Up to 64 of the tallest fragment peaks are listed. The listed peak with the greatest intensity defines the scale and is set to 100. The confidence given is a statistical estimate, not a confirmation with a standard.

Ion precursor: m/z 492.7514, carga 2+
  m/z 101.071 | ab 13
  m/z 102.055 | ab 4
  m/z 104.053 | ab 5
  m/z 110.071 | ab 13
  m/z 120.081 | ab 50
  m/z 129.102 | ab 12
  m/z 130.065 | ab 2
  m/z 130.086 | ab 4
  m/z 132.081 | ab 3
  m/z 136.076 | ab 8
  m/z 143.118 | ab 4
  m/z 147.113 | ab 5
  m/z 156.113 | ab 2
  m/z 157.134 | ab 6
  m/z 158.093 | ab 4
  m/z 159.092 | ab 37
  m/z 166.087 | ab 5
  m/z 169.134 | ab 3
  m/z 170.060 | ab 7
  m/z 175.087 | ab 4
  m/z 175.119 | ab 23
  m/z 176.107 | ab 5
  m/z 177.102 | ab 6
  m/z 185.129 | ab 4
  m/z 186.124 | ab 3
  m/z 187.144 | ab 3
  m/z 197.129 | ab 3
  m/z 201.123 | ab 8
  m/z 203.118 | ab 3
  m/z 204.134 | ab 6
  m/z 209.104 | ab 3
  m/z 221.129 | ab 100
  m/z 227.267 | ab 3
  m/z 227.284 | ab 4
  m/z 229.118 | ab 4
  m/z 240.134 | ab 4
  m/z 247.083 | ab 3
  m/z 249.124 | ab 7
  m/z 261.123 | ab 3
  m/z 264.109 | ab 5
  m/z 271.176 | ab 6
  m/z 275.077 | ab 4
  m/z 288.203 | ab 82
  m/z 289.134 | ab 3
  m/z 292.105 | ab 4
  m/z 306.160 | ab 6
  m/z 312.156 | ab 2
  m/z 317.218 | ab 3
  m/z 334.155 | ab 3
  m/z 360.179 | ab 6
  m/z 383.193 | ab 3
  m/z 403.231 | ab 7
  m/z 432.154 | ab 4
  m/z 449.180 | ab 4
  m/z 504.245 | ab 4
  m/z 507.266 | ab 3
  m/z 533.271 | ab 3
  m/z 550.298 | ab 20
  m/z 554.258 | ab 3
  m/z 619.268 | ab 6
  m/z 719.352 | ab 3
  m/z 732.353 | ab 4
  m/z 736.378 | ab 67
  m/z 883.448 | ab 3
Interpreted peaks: 120.08 = imm. F, 158.09 = y1-17, 159.09 = imm. W, 175.12 = y1, 201.12 = int. DI-28, 221.13 = a2, 229.12 = int. DI, 249.12 = b2, 271.18 = y2-17, 288.20 = y2, 306.16 = int. FW-28, 334.16 = int. FW, 360.18 = y5-17^2, 403.23 = y3, 449.18 = int. WFD, 533.27 = y4-17, 550.30 = y4, 719.35 = y5-17, 736.38 = y5, 883.45 = y6
Proposed peptide: TFWFDIR
Probability: 99%
Modifications: none
Molecular formula: C49H65N11O11
Calculated monoisotopic mass: 983.4865 Da
Explained intensity: 69%
Backbone bonds with an ion: 6 of 6
Neutral mass: 983.488 Da

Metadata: Digestion: trypsin. Fragmentation type: HCD.